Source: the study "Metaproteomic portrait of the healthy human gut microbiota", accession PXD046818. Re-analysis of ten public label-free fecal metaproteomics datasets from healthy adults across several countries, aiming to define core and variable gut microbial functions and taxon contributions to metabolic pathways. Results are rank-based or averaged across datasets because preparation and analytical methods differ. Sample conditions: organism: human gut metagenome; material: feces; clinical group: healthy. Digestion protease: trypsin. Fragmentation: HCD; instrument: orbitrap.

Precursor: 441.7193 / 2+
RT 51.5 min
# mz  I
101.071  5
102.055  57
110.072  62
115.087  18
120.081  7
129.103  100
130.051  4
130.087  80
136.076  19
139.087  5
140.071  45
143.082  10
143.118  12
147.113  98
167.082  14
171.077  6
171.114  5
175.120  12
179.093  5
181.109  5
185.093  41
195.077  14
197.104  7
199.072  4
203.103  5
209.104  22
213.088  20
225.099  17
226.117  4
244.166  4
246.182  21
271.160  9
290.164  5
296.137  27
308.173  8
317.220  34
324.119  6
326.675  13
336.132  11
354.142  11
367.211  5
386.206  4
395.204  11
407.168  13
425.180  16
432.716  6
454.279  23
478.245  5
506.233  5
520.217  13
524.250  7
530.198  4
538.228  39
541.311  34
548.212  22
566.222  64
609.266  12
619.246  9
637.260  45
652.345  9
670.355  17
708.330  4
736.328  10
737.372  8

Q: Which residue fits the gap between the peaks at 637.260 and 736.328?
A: With a residue mass of 99.068, valine (V) matches the gap of 99.068.

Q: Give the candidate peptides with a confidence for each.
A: [Gln->pyro-Glu]-QTESHAVK, very strong

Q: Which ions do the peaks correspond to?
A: 101.071 (imm. Q) | 102.055 (imm. E) | 110.072 (imm. H) | 129.103 (y1-H2O) | 130.087 (y1-NH3) | 143.118 (int. AV-CO) | 147.113 (y1) | 171.114 (int. AV) | 181.109 (int. HA-CO) | 185.093 (a2) | 195.077 (b2-H2O) | 197.104 (int. SH-CO) | 209.104 (int. HA) | 213.088 (b2) | 225.099 (int. SH) | 246.182 (y2) | 271.160 (y5 2+) | 296.137 (int. SHA) | 308.173 (int. HAV) | 317.220 (y3) | 324.119 (b3-H2O) | 326.675 (y6-H2O 2+) | 336.132 (int. ESH-H2O) | 354.142 (int. ESH) | 386.206 (y7 2+) | 395.204 (int. SHAV) | 425.180 (int. ESHA) | 432.716 (precursor-H2O 2+) | 454.279 (y4) | 538.228 (a5) | 541.311 (y5) | 548.212 (b5-H2O) | 566.222 (b5) | 609.266 (a6) | 619.246 (b6-H2O) | 637.260 (b6) | 652.345 (y6-H2O) | 670.355 (y6) | 708.330 (a7) | 736.328 (b7)

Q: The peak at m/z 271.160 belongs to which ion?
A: m/z 271.160 is assigned as y5 2+, that is, the last 5 residues (SHAVK), charge 2+.

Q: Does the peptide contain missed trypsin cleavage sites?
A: Zero.